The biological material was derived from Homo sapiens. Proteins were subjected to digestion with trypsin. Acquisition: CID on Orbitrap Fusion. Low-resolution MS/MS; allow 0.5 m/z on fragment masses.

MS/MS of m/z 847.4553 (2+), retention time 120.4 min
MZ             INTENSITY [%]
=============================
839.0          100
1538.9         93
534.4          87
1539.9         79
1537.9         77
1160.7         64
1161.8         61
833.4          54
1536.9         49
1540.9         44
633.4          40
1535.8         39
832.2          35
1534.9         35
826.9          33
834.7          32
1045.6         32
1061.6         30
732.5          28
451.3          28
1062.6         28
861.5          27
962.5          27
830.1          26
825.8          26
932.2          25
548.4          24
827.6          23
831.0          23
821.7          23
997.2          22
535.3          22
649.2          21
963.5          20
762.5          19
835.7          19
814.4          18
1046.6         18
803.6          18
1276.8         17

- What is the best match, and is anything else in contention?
  * [TMTpro]-NDVVEALTGSAASR: 99%

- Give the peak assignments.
  534.4  b2
535.3  b2 M+1
548.4  y6
633.4  b3
732.5  b4
762.5  y8
833.4  y9
861.5  b5
962.5  y10
963.5  y10 M+1
1045.6  b7
1046.6  b7 M+1
1061.6  y11
1160.7  y12

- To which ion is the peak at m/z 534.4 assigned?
  m/z 534.4, ion b2, the first 2 residues (ND), charge 1+.

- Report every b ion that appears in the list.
  b2, b3, b4, b5 and b7.

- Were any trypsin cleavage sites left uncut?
  The peptide contains none.

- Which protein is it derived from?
  Centriole and centriolar satellite protein OFD1 (OFD1, O75665), residues 711 to 724.